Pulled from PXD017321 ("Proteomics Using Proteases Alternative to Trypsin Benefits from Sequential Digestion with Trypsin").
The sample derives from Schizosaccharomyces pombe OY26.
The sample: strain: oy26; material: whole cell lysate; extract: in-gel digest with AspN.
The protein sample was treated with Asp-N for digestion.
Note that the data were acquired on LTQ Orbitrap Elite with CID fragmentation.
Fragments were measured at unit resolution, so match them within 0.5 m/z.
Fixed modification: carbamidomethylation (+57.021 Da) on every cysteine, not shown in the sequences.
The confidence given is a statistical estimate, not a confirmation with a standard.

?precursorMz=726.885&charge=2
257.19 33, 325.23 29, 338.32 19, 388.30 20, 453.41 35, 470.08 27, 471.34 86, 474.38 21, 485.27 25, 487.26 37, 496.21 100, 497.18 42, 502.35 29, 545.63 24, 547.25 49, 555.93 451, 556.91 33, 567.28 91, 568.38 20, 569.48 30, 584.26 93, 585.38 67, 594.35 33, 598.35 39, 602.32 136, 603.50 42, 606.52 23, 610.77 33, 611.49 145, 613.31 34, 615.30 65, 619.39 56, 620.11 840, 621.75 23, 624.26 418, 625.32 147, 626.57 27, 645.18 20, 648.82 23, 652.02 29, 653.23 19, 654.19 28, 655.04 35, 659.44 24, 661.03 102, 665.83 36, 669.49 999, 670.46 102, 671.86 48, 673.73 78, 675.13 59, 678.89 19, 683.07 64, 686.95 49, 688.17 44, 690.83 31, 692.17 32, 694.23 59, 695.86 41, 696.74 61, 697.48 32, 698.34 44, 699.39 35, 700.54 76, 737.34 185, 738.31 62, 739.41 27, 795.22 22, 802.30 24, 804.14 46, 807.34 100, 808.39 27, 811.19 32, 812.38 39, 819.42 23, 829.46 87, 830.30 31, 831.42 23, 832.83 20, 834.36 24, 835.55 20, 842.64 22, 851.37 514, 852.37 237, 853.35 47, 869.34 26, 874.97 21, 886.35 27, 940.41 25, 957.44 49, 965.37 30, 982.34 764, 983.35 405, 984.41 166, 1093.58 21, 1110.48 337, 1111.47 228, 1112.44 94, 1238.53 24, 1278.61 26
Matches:
  DVKKMNLGAGTYR [confident]
Mods: none
Formula: C62H105N19O19S
Calculated monoisotopic mass: 1451.7555 Da
Backbone bonds with an ion: 10 of 12
Observed mass: 1451.755 Da
Order not shown by the fragments: G10-Y12
Fragment matches:
496.21,y4
567.28,y5
624.26,y6
737.34,y7
851.37,y8
982.34,y9
1110.48,y10
555.93,y10^2
1238.53,y11
620.11,y11^2
669.49,y12^2
471.34,b4
602.32,b5
829.46,b7
886.35,b8
957.44,b9
1278.61,b12
834.36,y8-NH3
965.37,y9-NH3
325.23,b3-H2O
584.26,b5-H2O
698.34,b6-H2O
812.38,b7-NH3
869.34,b8-NH3
940.41,b9-NH3
497.18,y4 iso1
568.38,y5 iso1
603.50,b5 iso1
625.32,y6 iso1
738.31,y7 iso1
830.30,b7 iso1
852.37,y8 iso1
983.35,y9 iso1
1111.47,y10 iso1